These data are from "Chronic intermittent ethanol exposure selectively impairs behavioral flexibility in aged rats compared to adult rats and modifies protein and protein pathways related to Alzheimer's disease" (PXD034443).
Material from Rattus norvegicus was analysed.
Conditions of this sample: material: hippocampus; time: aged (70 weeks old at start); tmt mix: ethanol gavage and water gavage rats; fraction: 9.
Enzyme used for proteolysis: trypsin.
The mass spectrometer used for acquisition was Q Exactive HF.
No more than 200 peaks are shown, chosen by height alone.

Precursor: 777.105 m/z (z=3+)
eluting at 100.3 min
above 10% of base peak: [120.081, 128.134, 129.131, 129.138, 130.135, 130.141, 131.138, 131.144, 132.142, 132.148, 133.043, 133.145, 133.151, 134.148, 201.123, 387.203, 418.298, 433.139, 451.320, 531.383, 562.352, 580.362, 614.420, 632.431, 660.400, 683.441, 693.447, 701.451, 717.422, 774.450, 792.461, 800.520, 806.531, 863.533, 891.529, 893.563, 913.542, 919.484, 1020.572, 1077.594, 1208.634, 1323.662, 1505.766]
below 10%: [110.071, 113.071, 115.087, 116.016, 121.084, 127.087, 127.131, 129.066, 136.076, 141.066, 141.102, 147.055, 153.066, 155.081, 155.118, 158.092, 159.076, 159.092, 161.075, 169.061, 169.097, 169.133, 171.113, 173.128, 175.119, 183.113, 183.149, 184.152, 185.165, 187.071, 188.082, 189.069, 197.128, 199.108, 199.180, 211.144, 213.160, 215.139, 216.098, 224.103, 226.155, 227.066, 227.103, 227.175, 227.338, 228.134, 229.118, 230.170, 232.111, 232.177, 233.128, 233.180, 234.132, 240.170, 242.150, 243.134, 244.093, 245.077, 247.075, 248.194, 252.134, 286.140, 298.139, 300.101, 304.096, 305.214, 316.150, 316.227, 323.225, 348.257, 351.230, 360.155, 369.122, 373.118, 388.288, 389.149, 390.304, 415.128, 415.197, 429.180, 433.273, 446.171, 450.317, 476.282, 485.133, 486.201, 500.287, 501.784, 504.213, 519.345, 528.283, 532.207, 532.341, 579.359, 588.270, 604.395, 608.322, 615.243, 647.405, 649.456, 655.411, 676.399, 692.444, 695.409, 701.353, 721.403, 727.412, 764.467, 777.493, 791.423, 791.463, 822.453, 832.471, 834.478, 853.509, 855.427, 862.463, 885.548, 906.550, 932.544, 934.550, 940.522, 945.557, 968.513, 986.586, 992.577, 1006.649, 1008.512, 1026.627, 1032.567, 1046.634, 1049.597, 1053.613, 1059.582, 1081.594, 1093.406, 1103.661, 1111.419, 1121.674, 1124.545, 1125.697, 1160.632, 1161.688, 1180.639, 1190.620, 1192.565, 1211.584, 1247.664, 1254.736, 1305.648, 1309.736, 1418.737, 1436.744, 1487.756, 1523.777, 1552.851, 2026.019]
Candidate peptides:
  [TMTpro]-LLTC[Carbamidomethyl]VEGMDLSLLEK[TMTpro] [99%]
Modifications: a TMTpro tag on the N-terminus, carbamidomethylation on C4 and a TMTpro tag on K15
Backbone bonds with an ion: 14 of 14
Protein match: TEN1 subunit of CST complex (Ten1, A0ABK0LG84)
Residues: 92-106
Protein's organism: Rattus norvegicus
Precursor neutral mass: 2328.293 Da
Order not shown by the fragments: none
Peak identities: 127.131 = reporter; 128.134 = reporter; 129.131 = reporter; 129.138 = reporter; 130.135 = reporter; 130.141 = reporter; 131.138 = reporter; 131.144 = reporter; 132.142 = reporter; 132.148 = reporter; 133.043 = C(cam) immonium; 133.145 = reporter; 133.151 = reporter; 134.148 = reporter; 159.076 = int(EG-CO); 161.075 = int(GM-CO); 169.061 = int(EG-H2O); 173.128 = int(LS-CO); 183.113 = int(LS-H2O); 187.071 = int(EG); 189.069 = int(GM); 197.128 = int(LT-H2O); 199.180 = int(LL-CO); 201.123 = int(LS); 215.139 = int(LT); 227.175 = int(LL); 229.118 = int(VE); 243.134 = int(LE); 247.075 = int(MD); 286.140 = int(VEG); 298.139 = int(DLS-H2O); 304.096 = int(GMD); 305.214 = cleaved tag; 316.150 = int(DLS); 389.149 = int(C[Carbamidomethyl]VE); 390.304 = a1; 418.298 = b1; 433.139 = int(EGMD); 446.171 = int(C[Carbamidomethyl]VEG); 451.320 = y1; 531.383 = b2; 562.352 = y2-H2O; 580.362 = y2; 614.420 = b3-H2O; 632.431 = b3; 693.447 = y3; 764.467 = a4; 774.450 = b4-H2O; 792.461 = b4; 806.531 = y4; 863.533 = a5; 891.529 = b5; 893.563 = y5; 992.577 = a6; 1006.649 = y6; 1020.572 = b6; 1049.597 = a7; 1059.582 = b7-H2O; 1077.594 = b7; 1103.661 = y7-H2O; 1121.674 = y7; 1180.639 = a8; 1190.620 = b8-H2O; 1208.634 = b8; 1305.648 = b9-H2O; 1309.736 = y9; 1323.662 = b9; 1418.737 = b10-H2O; 1436.744 = b10; 1505.766 = b11-H2O; 1523.777 = b11